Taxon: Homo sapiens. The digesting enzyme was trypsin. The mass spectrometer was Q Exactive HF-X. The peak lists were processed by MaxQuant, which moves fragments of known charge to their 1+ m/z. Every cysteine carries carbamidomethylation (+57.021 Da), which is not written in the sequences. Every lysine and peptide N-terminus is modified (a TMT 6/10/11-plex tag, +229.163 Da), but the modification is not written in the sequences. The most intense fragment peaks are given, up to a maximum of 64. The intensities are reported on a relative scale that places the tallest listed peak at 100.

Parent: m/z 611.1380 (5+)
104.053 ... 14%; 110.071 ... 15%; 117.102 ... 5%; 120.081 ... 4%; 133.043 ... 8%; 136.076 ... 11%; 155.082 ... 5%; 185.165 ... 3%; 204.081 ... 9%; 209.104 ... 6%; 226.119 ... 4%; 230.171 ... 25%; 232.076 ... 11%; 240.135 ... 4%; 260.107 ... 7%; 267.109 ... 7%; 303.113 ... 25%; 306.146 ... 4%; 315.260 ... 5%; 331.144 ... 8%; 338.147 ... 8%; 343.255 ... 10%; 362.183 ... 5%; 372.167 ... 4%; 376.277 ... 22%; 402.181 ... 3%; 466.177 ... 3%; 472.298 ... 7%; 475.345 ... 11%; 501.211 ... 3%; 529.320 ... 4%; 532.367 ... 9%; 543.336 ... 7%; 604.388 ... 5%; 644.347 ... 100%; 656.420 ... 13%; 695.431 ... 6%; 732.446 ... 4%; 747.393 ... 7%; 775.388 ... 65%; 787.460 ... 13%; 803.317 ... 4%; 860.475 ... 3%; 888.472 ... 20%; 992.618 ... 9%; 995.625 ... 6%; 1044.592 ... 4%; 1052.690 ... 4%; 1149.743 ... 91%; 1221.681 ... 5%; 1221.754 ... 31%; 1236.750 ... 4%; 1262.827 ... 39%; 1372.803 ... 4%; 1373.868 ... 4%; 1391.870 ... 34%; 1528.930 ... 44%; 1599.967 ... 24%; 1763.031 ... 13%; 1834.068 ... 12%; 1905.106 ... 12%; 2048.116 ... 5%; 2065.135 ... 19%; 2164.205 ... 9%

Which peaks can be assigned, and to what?
b4 = 644.347; y6 = 1149.743; b5 = 775.388; y9 = 1528.930; y7 = 1262.827; y8 = 1391.870; int CAA = 303.113; intact tag = 230.171; y10 = 1599.967; y1 = 376.277; b6 = 888.472; y14 = 2065.135; immonium H = 110.071; immonium M = 104.053; y11 = 1763.031; y13 = 1905.106; y12 = 1834.068; int CA = 232.076; immonium Y = 136.076; y2 = 475.345; b1 = 343.255; int CA-28 = 204.081; y15 = 2164.205; y3 = 532.367; immonium C(cam) = 133.043; int AHE = 338.147; int VCA = 331.144; a5 = 747.393; b2 = 472.298; int HE = 267.109; int VC = 260.107; int AH = 209.104; y4 = 695.431; a1 = 315.260; y14-17 = 2048.116; int AAY = 306.146; y5 = 1052.690; b3 = 529.320; y8-18 = 1373.868; int YAH = 372.167; a6 = 860.475; int VCAA = 402.181; int YAHE = 501.211; int CAAY = 466.177

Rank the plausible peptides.
1) IEGDMIVCAAYAHELPKYGVK - near certain, 99%

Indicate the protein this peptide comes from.
Large ribosomal subunit protein uL18 (RPL5, P46777), residues 69 to 89.

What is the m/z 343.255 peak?
Peak at m/z 343.255, assigned b1: the first residue (I), charge 1+.